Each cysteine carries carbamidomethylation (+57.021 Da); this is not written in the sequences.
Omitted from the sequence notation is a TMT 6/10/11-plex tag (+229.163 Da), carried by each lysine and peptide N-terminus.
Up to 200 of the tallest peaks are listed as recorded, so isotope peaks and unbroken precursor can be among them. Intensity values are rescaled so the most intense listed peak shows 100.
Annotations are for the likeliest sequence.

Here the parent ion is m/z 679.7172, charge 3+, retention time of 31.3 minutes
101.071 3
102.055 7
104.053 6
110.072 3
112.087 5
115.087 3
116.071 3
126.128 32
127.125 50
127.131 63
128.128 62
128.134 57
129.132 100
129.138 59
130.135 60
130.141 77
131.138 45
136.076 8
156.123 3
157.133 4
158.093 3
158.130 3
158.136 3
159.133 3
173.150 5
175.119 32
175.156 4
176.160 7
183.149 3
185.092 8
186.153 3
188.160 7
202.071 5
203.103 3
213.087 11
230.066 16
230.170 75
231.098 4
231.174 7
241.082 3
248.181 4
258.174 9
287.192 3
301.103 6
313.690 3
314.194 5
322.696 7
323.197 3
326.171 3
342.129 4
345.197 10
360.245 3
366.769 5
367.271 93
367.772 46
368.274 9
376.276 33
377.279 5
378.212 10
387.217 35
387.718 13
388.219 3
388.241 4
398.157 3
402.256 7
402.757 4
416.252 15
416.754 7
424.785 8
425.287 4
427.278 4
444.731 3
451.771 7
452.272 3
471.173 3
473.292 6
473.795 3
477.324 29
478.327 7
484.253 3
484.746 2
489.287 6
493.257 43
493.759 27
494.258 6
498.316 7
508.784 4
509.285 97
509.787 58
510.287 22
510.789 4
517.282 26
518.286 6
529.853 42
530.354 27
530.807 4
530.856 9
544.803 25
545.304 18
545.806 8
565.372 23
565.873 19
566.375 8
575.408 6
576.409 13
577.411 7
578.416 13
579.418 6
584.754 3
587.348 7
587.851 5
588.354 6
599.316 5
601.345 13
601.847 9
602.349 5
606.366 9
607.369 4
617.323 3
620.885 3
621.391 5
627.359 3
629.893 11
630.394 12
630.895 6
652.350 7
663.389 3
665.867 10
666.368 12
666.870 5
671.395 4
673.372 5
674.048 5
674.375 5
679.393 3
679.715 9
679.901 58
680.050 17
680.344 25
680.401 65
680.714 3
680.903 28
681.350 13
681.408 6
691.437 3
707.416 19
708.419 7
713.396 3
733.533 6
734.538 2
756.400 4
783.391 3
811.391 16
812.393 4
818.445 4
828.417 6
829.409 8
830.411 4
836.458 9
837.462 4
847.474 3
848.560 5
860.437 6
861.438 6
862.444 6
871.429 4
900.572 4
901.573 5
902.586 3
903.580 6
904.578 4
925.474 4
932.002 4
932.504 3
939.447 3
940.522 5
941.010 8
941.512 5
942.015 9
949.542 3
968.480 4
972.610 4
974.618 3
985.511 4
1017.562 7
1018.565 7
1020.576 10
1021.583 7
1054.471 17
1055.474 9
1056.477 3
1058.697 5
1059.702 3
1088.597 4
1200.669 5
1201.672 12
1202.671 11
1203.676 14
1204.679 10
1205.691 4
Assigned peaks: 129.132 (reporter), 509.285 (b5++), 130.141 (reporter), 230.170 (intact tag), 127.131 (reporter), 128.128 (reporter), 130.135 (reporter), 129.138 (reporter), 509.787 (b5++ iso1), 128.134 (reporter), 127.125 (reporter), 131.138 (reporter), 376.276 (y1), 126.128 (reporter), 477.324 (y2), 544.803 (b6++), 510.287 (b5++ iso2), 707.416 (y4), 545.304 (b6++ iso1), 680.050 (prec+++ iso1), 416.252 (b3++), 601.345 (b7++), 666.368 (b8++ iso1), 345.197 (b1), 1020.576 (y7), 665.867 (b8++), 606.366 (y3), 836.458 (y5), 601.847 (b7++ iso1), 679.715 (prec+++), 545.806 (b6++ iso2), 1017.562 (b5), 231.174 (intact tag iso1), 416.754 (b3++ iso1), 478.327 (y2 iso1), 451.771 (b4++), 1018.565 (b5 iso1), 102.055 (immonium E), 1021.583 (y7 iso1), 708.419 (y4 iso1), 588.354 (y3-H2O), 673.372 (int. KEAD), 602.349 (b7++ iso2), 377.279 (y1 iso1), 666.870 (b8++ iso2), 607.369 (y3 iso1), 837.462 (y5 iso1), 818.445 (y5-H2O), 510.789 (b5++ iso3), 1088.597 (b6), 452.272 (b4++ iso1), 949.542 (y6)
ID: DKEADALETETK (confident, 99%)
PTMs: only the fixed ones | Precursor error: +2.5 ppm | Backbone bonds with an ion: 10 of 11 | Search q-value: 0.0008 | Protein match: Pleckstrin homology-like domain family B member 1 (Phldb1, Q6PDH0) | Position in protein: 797-808 | Organism: Mus musculus | Observed mass: 2036.130 Da | Residues whose order the peaks leave open: K2-E3

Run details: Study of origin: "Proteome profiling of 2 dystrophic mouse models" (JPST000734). The sample analysed here came from Mus musculus. The sample: strain: C57BL/6 background; material: tibialis anterior muscle; health: mixed: healthy and Duchenne muscular dystrophy models; multiplexed genotypes: wild type, mdx, mdx52 (3 mice each); fraction: IEF fraction 28. Enzyme used for proteolysis: trypsin. Mass spectrometer Q Exactive, fragmentation HCD.